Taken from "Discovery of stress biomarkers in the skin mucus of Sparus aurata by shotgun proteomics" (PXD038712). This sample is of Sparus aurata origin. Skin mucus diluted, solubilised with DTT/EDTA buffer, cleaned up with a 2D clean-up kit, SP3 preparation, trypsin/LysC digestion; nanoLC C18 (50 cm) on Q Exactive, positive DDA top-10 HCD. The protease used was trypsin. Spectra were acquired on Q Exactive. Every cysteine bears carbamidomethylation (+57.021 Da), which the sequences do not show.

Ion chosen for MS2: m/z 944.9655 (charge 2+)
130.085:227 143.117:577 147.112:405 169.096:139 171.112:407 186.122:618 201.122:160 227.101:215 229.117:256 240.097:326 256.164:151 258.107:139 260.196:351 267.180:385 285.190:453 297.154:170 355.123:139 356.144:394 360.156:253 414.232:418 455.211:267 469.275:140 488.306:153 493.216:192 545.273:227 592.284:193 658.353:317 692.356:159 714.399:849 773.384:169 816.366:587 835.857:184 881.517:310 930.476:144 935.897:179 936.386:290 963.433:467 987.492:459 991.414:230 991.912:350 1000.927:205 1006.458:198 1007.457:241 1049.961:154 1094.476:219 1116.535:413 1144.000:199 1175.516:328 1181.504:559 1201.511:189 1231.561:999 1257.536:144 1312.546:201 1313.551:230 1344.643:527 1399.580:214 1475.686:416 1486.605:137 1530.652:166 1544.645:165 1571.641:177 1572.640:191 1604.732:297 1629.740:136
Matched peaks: 147.11: y1, 260.20: y2, 488.31: y4, 714.40: y6, 930.48: y8, 987.49: y9, 1116.54: y10, 1231.56: y11, 1344.64: y12, 1475.69: y13, 1604.73: y14, 186.12: b2, 285.19: b3, 414.23: b4, 545.27: b5, 658.35: b6, 773.38: b7, 1175.52: b11, 1530.65: b14, 130.09: y1-NH3, 169.10: b2-NH3, 267.18: b3-H2O, 201.12: VE-CO internal, 227.10: EP internal, 229.12: VE internal, 356.14: EPE internal, 360.16: VEM internal, 455.21: PEEV internal
Ranking:
#1 GKVEMIDEGSEPEEVIK, 99%
Modified residues: none; Chemical formula: C80H133N19O31S; Theoretical neutral mass: 1887.9136 Da; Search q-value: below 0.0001; Protein match: Scinderin like a (scinla, A0A671V506); Measured neutral mass: 1887.916 Da; Residues whose order the peaks leave open: G1-K2, S10-E11, P12-E13